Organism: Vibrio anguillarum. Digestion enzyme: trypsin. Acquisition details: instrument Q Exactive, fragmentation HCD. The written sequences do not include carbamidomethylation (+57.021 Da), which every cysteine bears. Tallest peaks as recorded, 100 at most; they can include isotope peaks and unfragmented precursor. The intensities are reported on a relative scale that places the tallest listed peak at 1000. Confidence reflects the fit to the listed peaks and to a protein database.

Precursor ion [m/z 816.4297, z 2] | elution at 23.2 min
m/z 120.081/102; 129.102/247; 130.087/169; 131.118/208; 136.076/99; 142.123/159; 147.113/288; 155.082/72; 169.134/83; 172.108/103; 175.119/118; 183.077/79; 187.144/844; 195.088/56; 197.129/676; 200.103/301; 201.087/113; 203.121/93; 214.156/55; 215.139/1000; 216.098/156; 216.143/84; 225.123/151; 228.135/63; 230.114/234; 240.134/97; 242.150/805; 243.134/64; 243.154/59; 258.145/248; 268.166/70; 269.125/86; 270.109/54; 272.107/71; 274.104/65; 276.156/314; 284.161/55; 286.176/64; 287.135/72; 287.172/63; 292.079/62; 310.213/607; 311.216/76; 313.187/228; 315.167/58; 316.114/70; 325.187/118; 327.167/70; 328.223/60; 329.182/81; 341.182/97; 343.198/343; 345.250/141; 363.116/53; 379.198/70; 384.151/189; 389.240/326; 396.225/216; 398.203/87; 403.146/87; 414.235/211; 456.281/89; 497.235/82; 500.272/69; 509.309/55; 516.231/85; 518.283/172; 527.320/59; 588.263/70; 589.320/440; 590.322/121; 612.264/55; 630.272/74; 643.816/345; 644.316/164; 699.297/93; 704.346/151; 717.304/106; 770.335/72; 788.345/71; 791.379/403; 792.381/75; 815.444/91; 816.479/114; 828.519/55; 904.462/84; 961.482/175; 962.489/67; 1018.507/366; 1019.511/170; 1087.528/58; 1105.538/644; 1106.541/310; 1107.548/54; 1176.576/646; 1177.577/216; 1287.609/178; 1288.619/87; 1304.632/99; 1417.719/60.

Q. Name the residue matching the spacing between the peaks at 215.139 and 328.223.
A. That is a gap of 113.084, so it matches leucine or isoleucine (L/I) (residue mass 113.084).

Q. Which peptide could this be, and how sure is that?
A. ITIQASGGLSDAEIEK
Assignment confidence: 0.99

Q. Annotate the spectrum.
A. 147.113 = y(1) +K, 276.156 = y(2) +E, 389.240 = y(3) +I, 518.283 = y(4) +E, 589.320 = y(5) +A, 704.346 = y(6) +D, 791.379 = y(7) +S, 904.462 = y(8) +L, 961.482 = y(9) +G, 1018.507 = y(10) +G, 1105.538 = y(11) +S, 1176.576 = y(12) +A, 1304.632 = y(13) +Q, 1417.719 = y(14) +I, 215.139 = b(2) +IT, 328.223 = b(3) +I, 456.281 = b(4) +Q, 527.320 = b(5) +A, 129.102 = y(1)-H2O, 130.087 = y(1)-NH3, 258.145 = y(2)-H2O, 500.272 = y(4)-H2O, 1087.528 = y(11)-H2O, 1287.609 = y(13)-NH3, 643.816 = y(13)-H2O²⁺, 197.129 = b(2)-H2O, 310.213 = b(3)-H2O, 509.309 = b(5)-H2O, 187.144 = a(2), 172.108 = int QA-CO, 183.077 = int AE-H2O, 200.103 = int QA, 201.087 = int AE, 214.156 = int IQ-CO, 216.098 = int ASG, 225.123 = int EI-H2O, 228.135 = int GGL, 242.150 = int IQ, 243.134 = int EI, 269.125 = int QAS-H2O, 274.104 = int SDA, 287.135 = int QAS, 313.187 = int IQA, 315.167 = int SGGL, 316.114 = int DAE, 325.187 = int TIQ-H2O, 343.198 = int TIQ, 403.146 = int SDAE, 414.235 = int TIQA, 216.143 = b(2) M+1, 243.154 = int IQ M+1, 311.216 = b(3)-H2O M+1, 590.322 = y(5) M+1, 644.316 = y(13)-H2O²⁺ M+1, 792.381 = y(7) M+1, 962.489 = y(9) M+1, 1019.511 = y(10) M+1, 1106.541 = y(11) M+1, 1107.548 = y(11) M+2, 1177.577 = y(12) M+1, 1288.619 = y(13)-NH3 M+1

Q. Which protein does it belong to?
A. Chaperone protein DnaK (dnaK, A0AAW4BBY5), residues 498 to 513.